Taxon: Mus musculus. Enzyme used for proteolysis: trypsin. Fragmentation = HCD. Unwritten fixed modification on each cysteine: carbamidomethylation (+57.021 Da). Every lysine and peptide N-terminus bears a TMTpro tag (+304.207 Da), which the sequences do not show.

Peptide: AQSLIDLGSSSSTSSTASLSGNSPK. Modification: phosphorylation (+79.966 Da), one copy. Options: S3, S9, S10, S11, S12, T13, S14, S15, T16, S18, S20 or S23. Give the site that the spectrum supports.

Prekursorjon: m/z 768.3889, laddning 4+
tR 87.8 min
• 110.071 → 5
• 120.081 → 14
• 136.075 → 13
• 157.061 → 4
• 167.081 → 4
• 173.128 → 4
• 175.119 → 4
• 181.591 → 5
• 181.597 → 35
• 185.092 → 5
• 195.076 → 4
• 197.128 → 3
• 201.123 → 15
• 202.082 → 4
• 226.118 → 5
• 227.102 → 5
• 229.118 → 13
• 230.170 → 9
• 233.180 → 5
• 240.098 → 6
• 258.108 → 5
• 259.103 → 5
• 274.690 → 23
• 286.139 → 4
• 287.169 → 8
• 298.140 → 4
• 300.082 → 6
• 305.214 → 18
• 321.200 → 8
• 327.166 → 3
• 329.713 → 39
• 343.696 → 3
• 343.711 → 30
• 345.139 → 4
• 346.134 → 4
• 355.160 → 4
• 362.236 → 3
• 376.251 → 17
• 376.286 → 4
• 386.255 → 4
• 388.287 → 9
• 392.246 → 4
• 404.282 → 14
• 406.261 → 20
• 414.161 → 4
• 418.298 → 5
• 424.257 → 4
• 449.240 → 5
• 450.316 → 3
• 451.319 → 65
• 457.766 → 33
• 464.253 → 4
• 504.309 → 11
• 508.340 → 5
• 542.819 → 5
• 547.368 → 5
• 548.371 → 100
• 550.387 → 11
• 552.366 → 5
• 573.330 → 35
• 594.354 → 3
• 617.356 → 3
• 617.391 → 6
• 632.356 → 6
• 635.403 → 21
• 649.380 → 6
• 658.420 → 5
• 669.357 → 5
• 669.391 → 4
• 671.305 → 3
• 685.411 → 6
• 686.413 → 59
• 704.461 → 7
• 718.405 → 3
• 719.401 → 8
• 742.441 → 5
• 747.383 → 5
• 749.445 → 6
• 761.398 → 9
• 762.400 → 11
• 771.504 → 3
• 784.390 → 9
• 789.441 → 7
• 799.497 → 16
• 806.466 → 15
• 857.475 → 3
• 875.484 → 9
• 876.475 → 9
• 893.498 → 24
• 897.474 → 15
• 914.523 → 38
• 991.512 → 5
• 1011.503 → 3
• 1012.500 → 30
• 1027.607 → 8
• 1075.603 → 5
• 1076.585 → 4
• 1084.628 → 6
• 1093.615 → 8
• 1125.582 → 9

The modification sits at S3, so the peptide is AQS[+79.9663]LIDLGSSSSTSSTASLSGNSPK. Modification at S3 explains b4 at 784.390, b5 at 897.474 and b6 at 1012.500; modification at S9 does not. It is S3, and not S10, that fits b4 at 784.390, b5 at 897.474 and b6 at 1012.500. With the modification on S3 there is a fit to b4 at 784.390, b5 at 897.474 and b6 at 1012.500; with it on S11 there is not.

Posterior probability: 99%
Interpreted peaks:
internal-SP-H2O	167.081
internal-SL-CO	173.128
internal-SP	185.092
internal-SL	201.123
internal-NS	202.082
internal-ID	229.118
internal-SGN	259.103
y2++	274.690
internal-DLG	286.139
intact tag	305.214
internal-SGNS	346.134
b1	376.251
y1	451.319
b2	504.309
y2	548.371
b3-H3PO4	573.330
y3-H2O	617.391
y3	635.403
b3	671.305
b4-H3PO4	686.413
y4	749.445
y13-NH3++	762.400
b4	784.390
y5-NH3	789.441
b5-H3PO4	799.497
y5	806.466
y6-H2O	875.484
y6-NH3	876.475
y6	893.498
b5	897.474
b6-H3PO4	914.523
b6	1012.500
b7-H3PO4	1027.607
y8-H2O	1075.603
y8-NH3	1076.585
b8-H3PO4	1084.628
y8	1093.615
b7	1125.582